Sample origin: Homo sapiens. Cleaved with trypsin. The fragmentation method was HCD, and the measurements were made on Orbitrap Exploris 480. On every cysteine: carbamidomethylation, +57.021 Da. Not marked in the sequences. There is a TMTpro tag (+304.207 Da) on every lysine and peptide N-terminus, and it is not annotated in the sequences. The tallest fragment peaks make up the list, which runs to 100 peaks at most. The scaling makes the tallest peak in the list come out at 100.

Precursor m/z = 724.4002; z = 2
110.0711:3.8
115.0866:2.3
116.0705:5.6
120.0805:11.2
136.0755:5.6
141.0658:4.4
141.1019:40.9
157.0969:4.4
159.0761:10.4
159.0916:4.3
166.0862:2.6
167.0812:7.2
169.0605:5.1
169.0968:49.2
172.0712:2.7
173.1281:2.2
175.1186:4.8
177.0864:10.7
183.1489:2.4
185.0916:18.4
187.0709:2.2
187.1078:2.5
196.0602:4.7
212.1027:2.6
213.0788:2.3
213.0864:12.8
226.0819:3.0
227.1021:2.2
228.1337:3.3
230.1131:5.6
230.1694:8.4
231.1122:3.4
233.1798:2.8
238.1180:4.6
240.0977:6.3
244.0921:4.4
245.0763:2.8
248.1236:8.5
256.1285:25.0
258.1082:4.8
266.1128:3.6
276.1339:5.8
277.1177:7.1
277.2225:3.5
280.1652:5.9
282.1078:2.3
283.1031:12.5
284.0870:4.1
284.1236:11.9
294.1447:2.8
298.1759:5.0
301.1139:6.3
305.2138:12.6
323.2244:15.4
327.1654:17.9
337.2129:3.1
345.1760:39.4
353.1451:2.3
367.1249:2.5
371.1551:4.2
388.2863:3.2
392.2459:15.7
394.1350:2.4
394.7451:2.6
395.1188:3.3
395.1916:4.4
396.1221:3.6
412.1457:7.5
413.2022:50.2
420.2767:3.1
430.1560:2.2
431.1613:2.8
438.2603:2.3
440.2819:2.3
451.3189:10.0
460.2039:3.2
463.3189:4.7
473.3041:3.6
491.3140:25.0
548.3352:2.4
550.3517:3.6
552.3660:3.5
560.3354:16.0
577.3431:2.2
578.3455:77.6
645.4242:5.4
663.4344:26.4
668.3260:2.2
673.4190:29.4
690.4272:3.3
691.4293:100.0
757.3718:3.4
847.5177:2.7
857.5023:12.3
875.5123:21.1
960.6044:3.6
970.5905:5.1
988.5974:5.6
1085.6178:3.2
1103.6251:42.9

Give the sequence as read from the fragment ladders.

The neutral mass is 1446.786 Da for the 2+ precursor at m/z 724.4002.

y ions read from the C-terminal end; the starting point is water plus a proton (19.018):
y2 177.0864: +158.0686 = a mass that would fit A + S, or G + T
y3 248.1236: +71.0372 = A
y4 345.1760: +97.0524 = P
y5 460.2039: +115.0279 = D
y(n) 757.3718: +297.1679 = a gap (residues unknown)
Step from the last y ion to MH+: 690.42 = a gap (residues unknown)

b series, read from the N-terminus, starting from a proton (1.007):
b1 392.2459: +391.2386 = S with the terminal +304.21
b2 491.3140: +99.0681 = V
b3 578.3455: +87.0315 = S
b4 691.4293: +113.0838 = L/I
b6 875.5123: +184.0830 = a mass that would fit P + S
b7 988.5974: +113.0851 = L/I
b8 1103.6251: +115.0277 = D

That gives SVSL(184.0830 Da)LDPA(158.0686 Da); these steps do not settle the rest. L is written for L/I.

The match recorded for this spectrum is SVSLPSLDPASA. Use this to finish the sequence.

184.0830 Da is PS, whose residues add up to 184.085.
158.0686 Da is SA, whose residues add up to 158.069.
The peptide's calculated mass is 1446.789 Da.

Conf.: 99%
Peak labels: 177.0864 y(2)+, 248.1236 y(3)+, 345.1760 y(4)+, 460.2039 y(5)+, 757.3718 y(8)+, 392.2459 b(1)+, 491.3140 b(2)+, 578.3455 b(3)+, 691.4293 b(4)+, 875.5123 b(6)+, 988.5974 b(7)+, 1103.6251 b(8)+, 159.0761 y(2)-H2O+, 230.1131 y(3)-H2O+, 327.1654 y(4)-H2O+, 473.3041 b(2)-H2O+, 560.3354 b(3)-H2O+, 673.4190 b(4)-H2O+, 857.5023 b(6)-H2O+, 970.5905 b(7)-H2O+, 1085.6178 b(8)-H2O+, 463.3189 a(2)+, 550.3517 a(3)+, 663.4344 a(4)+, 847.5177 a(6)+, 960.6044 a(7)+, 141.1019 internal PA-CO, 157.0969 internal PS-CO, 167.0812 internal PS-H2O, 169.0968 internal PA, 185.0916 internal PS, 187.1078 internal VS, 213.0864 internal DP, 238.1180 internal PAS-H2O, 256.1285 internal PAS, 280.1652 internal SLP-H2O, 284.1236 internal DPA, 298.1759 internal SLP, 371.1551 internal DPAS, 413.2022 internal PSLD, 305.2138 cleaved tag